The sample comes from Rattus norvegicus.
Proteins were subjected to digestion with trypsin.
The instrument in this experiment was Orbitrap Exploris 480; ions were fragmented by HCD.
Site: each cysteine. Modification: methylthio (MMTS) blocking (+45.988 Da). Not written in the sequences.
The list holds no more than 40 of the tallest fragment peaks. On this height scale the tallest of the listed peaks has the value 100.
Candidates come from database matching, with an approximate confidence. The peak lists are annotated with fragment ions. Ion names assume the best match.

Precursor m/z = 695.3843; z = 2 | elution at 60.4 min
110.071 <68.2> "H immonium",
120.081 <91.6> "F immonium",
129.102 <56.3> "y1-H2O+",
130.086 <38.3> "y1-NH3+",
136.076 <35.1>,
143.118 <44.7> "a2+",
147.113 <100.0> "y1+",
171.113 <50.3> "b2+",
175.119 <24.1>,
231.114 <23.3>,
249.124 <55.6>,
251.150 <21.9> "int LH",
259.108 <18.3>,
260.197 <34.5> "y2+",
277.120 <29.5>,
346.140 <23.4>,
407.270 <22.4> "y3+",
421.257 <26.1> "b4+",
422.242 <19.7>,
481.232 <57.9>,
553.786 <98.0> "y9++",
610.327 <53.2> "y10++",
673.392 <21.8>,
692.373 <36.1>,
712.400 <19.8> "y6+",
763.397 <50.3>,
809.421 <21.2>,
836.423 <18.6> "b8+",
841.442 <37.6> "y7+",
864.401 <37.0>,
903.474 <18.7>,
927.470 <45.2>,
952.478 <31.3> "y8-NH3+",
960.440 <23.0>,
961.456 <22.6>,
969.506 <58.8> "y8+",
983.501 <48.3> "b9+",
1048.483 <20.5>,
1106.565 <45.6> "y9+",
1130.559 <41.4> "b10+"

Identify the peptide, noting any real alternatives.
AVLHQETGFFLK
Est. probability: 99%

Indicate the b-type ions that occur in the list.
b2, b4, b8, b9 and b10.

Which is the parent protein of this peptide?
Antigen peptide transporter 1 (Tap1, P36370), residues 244 to 255; number of other genes with the same peptide: 1.